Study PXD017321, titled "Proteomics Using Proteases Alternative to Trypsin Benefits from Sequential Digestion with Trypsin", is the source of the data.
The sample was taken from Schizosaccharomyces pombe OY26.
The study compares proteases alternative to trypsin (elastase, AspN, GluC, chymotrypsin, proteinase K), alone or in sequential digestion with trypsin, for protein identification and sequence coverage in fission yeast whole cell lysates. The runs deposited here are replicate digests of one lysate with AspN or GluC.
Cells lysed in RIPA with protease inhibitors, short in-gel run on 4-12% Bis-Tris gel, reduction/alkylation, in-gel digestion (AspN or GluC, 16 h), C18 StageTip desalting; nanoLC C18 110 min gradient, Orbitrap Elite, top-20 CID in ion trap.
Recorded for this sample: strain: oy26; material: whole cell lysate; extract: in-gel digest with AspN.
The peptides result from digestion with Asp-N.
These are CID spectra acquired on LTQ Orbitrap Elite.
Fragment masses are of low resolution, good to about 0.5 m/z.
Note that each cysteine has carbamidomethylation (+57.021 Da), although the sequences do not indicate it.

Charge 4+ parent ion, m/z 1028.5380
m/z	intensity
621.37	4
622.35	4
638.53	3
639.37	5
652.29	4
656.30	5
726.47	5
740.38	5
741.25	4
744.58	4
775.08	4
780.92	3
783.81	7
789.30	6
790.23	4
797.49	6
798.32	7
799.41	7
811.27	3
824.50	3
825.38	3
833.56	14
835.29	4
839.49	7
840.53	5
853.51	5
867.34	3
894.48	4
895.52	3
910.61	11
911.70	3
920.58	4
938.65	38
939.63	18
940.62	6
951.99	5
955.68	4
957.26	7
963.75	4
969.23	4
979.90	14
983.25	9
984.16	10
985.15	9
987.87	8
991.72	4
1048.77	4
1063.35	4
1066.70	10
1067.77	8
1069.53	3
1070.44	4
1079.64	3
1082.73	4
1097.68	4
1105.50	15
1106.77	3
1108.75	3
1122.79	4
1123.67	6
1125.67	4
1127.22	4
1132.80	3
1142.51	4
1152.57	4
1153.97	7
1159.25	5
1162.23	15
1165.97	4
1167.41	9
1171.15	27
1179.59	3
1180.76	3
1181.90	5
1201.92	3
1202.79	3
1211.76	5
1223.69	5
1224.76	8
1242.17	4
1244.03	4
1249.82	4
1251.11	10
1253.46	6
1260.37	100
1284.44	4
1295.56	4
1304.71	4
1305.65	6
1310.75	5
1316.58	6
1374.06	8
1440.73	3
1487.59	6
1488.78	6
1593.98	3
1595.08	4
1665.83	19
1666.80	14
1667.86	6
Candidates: {"DIELVRLVKNSVNIPVIASSGAGIPQHFEEVFKETDC": 0.90}
Modifications: only the fixed ones; Chemical formula: C182H292N48O58S; Theoretical neutral mass: 4110.1096 Da; Mass error: +3.2 ppm; Intensity explained: 26%; Bond coverage: 11 of 36; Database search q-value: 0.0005; Measured neutral mass: 4110.123 Da; Order not shown by the fragments: D1-R6, N10-I14, P15-A18, S19-G23, P25-Q26, H27-V31, K33-C37
Explained peaks:
m/z 652.29: y5
m/z 726.47: b6
m/z 799.41: y6
m/z 833.56: y13++
m/z 839.49: b7
m/z 910.61: a8
m/z 920.58: b8-H2O
m/z 938.65: b8
m/z 939.63: b8 13C
m/z 1048.77: b9-H2O
m/z 1066.70: b9
m/z 1067.77: b9 13C
m/z 1069.53: y19++
m/z 1167.41: b23++
m/z 1249.82: b11-H2O
m/z 1440.73: y11
m/z 1593.98: b14
m/z 1665.83: y13
m/z 1666.80: y13 13C